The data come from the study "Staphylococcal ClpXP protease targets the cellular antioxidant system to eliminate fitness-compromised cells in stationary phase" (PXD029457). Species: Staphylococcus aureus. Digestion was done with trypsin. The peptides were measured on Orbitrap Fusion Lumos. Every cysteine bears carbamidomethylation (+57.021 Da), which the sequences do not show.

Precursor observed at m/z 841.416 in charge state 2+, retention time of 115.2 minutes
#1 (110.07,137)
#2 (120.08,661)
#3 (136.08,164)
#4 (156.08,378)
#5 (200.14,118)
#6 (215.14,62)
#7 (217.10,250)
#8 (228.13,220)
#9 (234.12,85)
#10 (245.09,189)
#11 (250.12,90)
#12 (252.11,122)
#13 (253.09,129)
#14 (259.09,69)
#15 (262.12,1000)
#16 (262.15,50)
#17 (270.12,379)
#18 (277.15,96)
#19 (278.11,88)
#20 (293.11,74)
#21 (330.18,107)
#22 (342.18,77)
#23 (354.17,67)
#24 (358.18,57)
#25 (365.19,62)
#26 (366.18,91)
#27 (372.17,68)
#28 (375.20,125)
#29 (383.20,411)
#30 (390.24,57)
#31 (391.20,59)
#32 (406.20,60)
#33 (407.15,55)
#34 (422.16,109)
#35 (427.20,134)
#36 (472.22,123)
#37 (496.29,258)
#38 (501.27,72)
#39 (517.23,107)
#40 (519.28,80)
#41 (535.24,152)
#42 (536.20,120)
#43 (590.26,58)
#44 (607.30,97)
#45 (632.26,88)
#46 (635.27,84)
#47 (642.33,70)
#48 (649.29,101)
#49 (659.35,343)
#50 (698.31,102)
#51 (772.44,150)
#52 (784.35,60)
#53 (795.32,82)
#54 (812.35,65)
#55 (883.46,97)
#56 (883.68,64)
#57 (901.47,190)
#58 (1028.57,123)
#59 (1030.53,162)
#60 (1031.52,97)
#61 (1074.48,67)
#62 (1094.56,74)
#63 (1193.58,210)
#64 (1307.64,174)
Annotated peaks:
110.07 imm(H)
120.08 imm(F)
136.08 imm(Y)
156.08 y(1)
200.14 int NL-CO
228.13 int NL
234.12 a(2)
245.09 b(2)-NH3
250.12 int NY-CO
252.11 y(2)-H2O
253.09 y(2)-NH3
259.09 int EE
262.12 b(2)
270.12 y(2)
277.15 int IY
278.11 int NY
293.11 int YE
342.18 int NLN
358.18 b(3)-NH3
365.19 y(3)-H2O
372.17 int EEI
375.20 b(3)
383.20 y(3)
390.24 int IYI
391.20 int LNY
406.20 int EIY
407.15 int NYE
422.16 int YEE
472.22 b(4)-NH3
496.29 y(4)
519.28 int EIYI
535.24 int YEEI
536.20 int NYEE
635.27 b(5)-NH3
642.33 y(5)-NH3
659.35 y(5)
772.44 y(6)
883.46 y(7)-H2O
901.47 y(7)
1193.58 y(9)
What it could be:
  FNLNYEEIYILNH 0.99
Modified residues: none
Molecular formula: C79H112N18O23
Theoretical neutral mass: 1680.8148 Da
Share of listed intensity explained: 75%
Bonds covered: 10 of 12
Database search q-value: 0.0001
Taxon: Staphylococcus aureus
Residues whose order the peaks leave open: F1-N2, Y5-E6